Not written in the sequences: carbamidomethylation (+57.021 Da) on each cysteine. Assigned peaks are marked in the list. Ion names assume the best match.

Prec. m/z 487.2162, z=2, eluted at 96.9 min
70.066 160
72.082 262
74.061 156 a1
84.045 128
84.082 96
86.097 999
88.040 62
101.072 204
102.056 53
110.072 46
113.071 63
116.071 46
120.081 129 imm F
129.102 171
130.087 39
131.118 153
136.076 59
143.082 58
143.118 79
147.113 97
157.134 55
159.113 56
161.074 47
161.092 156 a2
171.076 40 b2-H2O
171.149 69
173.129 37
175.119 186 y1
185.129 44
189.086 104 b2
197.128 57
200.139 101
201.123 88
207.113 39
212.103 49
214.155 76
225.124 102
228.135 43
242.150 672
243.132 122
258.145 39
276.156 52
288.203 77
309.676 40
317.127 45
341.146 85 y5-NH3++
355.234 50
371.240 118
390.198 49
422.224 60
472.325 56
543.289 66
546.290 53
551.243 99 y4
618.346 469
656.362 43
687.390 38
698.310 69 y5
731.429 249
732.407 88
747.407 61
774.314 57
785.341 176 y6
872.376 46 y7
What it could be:
* TSSFNMMR: high
Matched intensity: 17%; Bond coverage: 5 of 7; Observed mass: 972.418 Da; Termini: one end was not made by the enzyme; Order not shown by the fragments: N5-M7

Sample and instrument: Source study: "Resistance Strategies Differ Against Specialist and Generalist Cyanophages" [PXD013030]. Recorded for this sample: organism: Synechococcus; treatment: cyanophage infection. Protein digestion was performed with trypsin. Fragmentation: HCD; instrument: Q Exactive.